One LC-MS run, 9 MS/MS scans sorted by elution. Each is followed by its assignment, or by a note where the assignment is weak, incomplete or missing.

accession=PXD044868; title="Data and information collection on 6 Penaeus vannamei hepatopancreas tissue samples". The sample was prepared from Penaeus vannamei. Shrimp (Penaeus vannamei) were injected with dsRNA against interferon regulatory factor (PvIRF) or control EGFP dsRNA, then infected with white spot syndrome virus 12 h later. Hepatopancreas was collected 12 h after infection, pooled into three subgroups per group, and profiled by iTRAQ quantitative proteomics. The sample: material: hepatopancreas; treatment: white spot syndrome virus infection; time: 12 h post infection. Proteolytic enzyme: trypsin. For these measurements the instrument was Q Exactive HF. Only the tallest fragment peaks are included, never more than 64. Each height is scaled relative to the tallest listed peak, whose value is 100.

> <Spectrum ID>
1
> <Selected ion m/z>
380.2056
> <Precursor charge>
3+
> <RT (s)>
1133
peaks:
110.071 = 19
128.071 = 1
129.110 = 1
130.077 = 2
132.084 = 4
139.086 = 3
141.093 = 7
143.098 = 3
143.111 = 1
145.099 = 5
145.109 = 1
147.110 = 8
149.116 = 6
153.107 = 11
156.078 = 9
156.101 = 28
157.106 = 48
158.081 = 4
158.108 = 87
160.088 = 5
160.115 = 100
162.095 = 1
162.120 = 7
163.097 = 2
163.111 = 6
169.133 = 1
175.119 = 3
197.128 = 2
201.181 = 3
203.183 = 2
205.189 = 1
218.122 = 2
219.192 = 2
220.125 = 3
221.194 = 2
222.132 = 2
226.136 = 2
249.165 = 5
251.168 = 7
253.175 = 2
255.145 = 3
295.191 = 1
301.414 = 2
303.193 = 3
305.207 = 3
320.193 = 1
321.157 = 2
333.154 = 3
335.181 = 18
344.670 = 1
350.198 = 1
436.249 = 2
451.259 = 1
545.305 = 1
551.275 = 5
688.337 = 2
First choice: [+304.2054]-MDHPVVH
Confidence in the match: 35%
Marked peaks: 156.08 -> y1, 255.15 -> y2, 451.26 -> y4, 226.14 -> y4(2+), 436.25 -> b1, 551.28 -> b2, 688.34 -> b3, 344.67 -> b3(2+), 110.07 -> immonium H

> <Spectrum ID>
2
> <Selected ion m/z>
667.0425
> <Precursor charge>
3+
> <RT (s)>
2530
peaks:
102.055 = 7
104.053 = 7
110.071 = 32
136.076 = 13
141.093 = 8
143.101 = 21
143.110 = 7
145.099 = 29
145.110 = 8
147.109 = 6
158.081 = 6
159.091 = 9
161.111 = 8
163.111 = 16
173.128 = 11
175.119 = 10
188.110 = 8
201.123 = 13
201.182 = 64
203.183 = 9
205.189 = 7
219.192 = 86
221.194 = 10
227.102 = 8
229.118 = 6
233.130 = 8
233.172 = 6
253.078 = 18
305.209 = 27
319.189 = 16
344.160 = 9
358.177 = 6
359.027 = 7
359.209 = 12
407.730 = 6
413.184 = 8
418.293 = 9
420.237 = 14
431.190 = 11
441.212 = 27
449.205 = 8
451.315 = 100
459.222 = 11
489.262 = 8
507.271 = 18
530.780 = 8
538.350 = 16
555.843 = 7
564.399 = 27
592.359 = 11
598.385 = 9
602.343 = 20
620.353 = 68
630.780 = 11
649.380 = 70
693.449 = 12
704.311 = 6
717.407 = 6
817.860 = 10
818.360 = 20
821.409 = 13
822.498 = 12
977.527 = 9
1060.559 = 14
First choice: no peptide assigned

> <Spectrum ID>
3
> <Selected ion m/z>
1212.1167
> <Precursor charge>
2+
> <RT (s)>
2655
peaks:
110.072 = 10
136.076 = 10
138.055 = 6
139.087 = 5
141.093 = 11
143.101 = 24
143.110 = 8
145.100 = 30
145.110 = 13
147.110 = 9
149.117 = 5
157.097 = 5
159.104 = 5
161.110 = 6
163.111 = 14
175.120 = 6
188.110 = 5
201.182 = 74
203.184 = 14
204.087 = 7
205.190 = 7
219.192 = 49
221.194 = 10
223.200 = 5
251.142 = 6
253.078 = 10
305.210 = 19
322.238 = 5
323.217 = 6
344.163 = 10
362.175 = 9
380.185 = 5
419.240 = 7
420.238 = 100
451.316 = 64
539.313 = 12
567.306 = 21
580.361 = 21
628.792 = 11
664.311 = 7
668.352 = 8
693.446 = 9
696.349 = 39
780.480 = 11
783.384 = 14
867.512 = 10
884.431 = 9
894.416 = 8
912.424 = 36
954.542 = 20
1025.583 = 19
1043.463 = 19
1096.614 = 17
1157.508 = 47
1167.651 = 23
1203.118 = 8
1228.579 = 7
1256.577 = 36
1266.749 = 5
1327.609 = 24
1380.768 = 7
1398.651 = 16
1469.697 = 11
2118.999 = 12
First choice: [+304.2054]-DFESEMNVAAASSSLEK[+304.2054]
Confidence in the match: 99%
Mods: an iTRAQ 8-plex tag on the N-terminus and an iTRAQ 8-plex tag on K17 | Bonds covered: 16 of 16 | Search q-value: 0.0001
Marked peaks: 451.32 -> y1, 580.36 -> y2, 693.45 -> y3, 780.48 -> y4, 867.51 -> y5, 954.54 -> y6, 1025.58 -> y7, 1096.61 -> y8, 1167.65 -> y9, 1380.77 -> y11, 420.24 -> b1, 567.31 -> b2, 696.35 -> b3, 783.38 -> b4, 912.42 -> b5, 1043.46 -> b6, 1157.51 -> b7, 1256.58 -> b8, 1327.61 -> b9, 1398.65 -> b10, 1469.70 -> b11, 894.42 -> b5-H2O, 539.31 -> a2, 668.35 -> a3, 884.43 -> a5, 1228.58 -> a8, 1203.12 -> p-H2O(2+)

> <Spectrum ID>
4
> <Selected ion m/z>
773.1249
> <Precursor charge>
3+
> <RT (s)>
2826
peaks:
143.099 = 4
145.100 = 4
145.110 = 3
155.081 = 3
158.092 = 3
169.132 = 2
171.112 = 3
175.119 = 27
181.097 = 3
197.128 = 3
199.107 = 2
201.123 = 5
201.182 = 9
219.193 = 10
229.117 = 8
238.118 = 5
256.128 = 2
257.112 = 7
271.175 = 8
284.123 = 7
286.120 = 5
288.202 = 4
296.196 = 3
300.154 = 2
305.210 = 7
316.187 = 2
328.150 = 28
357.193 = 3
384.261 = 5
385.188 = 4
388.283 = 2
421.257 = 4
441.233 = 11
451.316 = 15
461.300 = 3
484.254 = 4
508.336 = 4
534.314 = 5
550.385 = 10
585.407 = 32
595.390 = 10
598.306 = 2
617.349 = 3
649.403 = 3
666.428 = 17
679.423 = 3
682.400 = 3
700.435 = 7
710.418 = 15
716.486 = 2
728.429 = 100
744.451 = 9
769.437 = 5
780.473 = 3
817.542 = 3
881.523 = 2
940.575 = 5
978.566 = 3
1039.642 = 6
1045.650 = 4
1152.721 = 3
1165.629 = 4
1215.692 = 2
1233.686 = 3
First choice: [+304.2054]-TQPLPVVLPADLSSSGK[+304.2054]
Confidence in the match: 90%
Mods: an iTRAQ 8-plex tag on the N-terminus and an iTRAQ 8-plex tag on K17 | Bonds covered: 9 of 16 | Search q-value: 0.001
Marked peaks: 451.32 -> y1, 508.34 -> y2, 682.40 -> y4, 769.44 -> y5, 1165.63 -> y9, 534.31 -> b2, 744.45 -> b4, 940.58 -> b6, 1039.64 -> b7, 1152.72 -> b8, 305.21 -> whole tag

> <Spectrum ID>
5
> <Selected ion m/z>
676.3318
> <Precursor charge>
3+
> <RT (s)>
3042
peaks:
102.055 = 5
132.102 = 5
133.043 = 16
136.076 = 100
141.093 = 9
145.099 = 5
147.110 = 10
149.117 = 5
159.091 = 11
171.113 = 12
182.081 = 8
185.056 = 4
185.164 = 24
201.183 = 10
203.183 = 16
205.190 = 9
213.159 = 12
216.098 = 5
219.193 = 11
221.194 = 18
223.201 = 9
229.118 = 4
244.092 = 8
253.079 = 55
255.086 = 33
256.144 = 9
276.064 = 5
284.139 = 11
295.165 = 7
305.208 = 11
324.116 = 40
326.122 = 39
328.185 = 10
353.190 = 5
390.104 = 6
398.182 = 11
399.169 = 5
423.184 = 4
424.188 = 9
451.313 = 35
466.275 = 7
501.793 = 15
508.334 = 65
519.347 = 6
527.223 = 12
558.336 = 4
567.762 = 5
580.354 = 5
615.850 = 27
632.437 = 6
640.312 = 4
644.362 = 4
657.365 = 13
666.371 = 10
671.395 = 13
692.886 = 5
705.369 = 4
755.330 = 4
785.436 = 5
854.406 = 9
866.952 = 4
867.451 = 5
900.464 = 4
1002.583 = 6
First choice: VLDPWNELC[+57.0215]DNYGK[+304.2054]
Confidence in the match: 99%
Mods: carbamidomethylation on C9 and an iTRAQ 8-plex tag on K14 | Bonds covered: 7 of 13 | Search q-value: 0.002
Marked peaks: 451.31 -> y1, 508.33 -> y2, 671.40 -> y3, 785.44 -> y4, 900.46 -> y5, 213.16 -> b2, 328.19 -> b3, 185.16 -> a2, 390.10 -> int(C[+57.0215]DN), 527.22 -> int(PWNE), 102.06 -> immonium E, 133.04 -> immonium C(cam), 136.08 -> immonium Y, 159.09 -> immonium W, 305.21 -> whole tag

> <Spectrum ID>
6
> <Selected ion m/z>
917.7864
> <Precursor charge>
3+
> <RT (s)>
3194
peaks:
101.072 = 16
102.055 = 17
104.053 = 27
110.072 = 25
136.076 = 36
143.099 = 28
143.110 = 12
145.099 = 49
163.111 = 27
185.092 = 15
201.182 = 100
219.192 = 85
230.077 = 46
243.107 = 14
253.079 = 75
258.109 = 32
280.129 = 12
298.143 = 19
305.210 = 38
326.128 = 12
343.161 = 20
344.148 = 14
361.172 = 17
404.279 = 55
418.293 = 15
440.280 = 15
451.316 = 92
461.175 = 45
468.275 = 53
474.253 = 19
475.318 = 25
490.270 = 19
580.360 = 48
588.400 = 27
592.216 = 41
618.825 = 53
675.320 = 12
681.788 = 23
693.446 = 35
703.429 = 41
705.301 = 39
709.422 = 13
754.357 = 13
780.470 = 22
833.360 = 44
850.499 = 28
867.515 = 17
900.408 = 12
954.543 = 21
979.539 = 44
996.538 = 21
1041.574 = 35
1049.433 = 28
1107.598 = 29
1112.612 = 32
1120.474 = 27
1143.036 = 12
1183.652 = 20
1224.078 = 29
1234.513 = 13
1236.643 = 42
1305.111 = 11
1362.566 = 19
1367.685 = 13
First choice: [+304.2054]-YIQATDMAEASYEC[+57.0215]VLEK[+304.2054] with a sodium ion in place of a proton (+21.982 Da) (unlocalised)
Confidence in the match: 40%
Marked peaks: 451.32 -> y1, 580.36 -> y2, 693.45 -> y3, 468.28 -> b1, 709.42 -> b3, 780.47 -> b4, 996.54 -> b6, 440.28 -> a1, 101.07 -> immonium Q, 102.06 -> immonium E, 104.05 -> immonium M, 136.08 -> immonium Y

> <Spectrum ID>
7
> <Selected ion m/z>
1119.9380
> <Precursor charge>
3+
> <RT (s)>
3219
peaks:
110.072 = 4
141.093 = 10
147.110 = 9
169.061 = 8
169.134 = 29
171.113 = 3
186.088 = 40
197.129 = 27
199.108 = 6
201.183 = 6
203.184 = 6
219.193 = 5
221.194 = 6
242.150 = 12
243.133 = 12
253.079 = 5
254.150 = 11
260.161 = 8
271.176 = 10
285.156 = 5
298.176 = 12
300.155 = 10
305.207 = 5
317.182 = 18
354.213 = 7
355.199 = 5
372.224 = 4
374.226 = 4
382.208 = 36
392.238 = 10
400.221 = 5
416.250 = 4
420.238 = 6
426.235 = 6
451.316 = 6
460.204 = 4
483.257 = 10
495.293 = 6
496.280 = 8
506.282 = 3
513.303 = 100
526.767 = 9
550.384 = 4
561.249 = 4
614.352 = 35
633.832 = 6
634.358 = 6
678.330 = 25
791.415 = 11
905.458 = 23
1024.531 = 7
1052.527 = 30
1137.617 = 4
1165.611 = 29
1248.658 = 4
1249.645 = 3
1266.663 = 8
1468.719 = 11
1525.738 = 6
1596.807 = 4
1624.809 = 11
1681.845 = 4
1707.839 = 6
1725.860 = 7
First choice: [+304.2054]-DLTPDQAVLLEPMGVAHNAVDSIDVK[+304.2054] via the M+2 peak
Confidence in the match: 20%
Other candidates: [+304.2054]-DLTPDQAVLLEPMGVAHN[+0.9840]AVDSIDVK[+304.2054] via the M+1 peak, 5%; [+304.2054]-TNNIREADVVLVM[+15.9949]TC[+57.0215]SIREGAEQK[+304.2054], 5%
Marked peaks, taking the likeliest candidate: 451.32 -> y1, 550.38 -> y2, 420.24 -> b1, 392.24 -> a1, 110.07 -> immonium H

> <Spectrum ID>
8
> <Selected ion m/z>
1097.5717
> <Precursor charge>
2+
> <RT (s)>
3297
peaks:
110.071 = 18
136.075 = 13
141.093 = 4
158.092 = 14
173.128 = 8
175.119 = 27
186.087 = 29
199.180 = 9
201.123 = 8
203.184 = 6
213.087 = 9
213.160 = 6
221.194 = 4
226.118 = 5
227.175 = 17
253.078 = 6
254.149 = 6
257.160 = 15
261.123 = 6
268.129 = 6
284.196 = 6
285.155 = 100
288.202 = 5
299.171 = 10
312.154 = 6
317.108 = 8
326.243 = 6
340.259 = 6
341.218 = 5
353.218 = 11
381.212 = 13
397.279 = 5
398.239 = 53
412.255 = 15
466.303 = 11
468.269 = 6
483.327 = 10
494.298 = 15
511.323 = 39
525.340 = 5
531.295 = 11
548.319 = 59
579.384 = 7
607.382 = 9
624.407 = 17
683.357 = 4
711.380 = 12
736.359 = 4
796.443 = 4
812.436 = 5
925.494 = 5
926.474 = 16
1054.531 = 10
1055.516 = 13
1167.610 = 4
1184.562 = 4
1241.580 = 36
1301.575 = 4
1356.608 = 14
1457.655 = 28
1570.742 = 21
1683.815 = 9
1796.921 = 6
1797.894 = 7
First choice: NAVILLITDGEENTYPYIR
Confidence in the match: 99%
Mods: none | Bonds covered: 16 of 18 | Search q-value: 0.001
Marked peaks: 175.12 -> y1, 288.20 -> y2, 548.32 -> y4, 711.38 -> y5, 812.44 -> y6, 926.47 -> y7, 1055.52 -> y8, 1184.56 -> y9, 1241.58 -> y10, 1356.61 -> y11, 1457.66 -> y12, 1570.74 -> y13, 1683.82 -> y14, 1796.92 -> y15, 186.09 -> b2, 285.16 -> b3, 398.24 -> b4, 511.32 -> b5, 624.41 -> b6, 531.30 -> y4-NH3, 268.13 -> b3-NH3, 381.21 -> b4-NH3, 494.30 -> b5-NH3, 607.38 -> b6-NH3, 158.09 -> a2, 257.16 -> a3, 483.33 -> a5, 199.18 -> int(IL-CO), 213.16 -> int(VI), 227.18 -> int(IL), 261.12 -> int(YP), 284.20 -> int(AVI), 326.24 -> int(VIL), 340.26 -> int(ILL), 397.28 -> int(AVIL), 136.08 -> immonium Y

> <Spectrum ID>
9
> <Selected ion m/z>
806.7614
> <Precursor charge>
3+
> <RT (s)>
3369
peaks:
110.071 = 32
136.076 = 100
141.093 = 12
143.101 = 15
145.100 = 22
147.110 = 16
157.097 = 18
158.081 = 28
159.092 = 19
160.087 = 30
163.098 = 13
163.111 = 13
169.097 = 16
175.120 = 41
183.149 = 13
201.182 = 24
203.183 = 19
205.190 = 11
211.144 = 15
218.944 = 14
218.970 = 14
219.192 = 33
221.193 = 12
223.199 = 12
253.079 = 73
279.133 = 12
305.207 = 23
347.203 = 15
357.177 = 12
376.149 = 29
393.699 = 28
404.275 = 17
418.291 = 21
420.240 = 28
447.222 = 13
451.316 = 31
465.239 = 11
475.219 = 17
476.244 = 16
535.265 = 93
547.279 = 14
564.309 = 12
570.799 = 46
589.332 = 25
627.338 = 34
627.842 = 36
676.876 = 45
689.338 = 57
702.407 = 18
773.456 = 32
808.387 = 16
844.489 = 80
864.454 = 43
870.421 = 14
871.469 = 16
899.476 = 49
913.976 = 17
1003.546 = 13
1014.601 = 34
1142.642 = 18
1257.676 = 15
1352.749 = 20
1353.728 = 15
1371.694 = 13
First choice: [+304.2054]-DDPGPLFNN[+0.9840]GAGIAALLETAR via the M+1 peak
Confidence in the match: 85%
Mods: an iTRAQ 8-plex tag on the N-terminus and deamidation on N9 | Bonds covered: 14 of 20
Marked peaks: 175.12 -> y1, 347.20 -> y3, 476.24 -> y4, 589.33 -> y5, 702.41 -> y6, 773.46 -> y7, 844.49 -> y8, 1014.60 -> y10, 1142.64 -> y12, 1257.68 -> y13, 420.24 -> b1, 535.27 -> b2, 689.34 -> b4, 899.48 -> b6, 1353.73 -> y14-H2O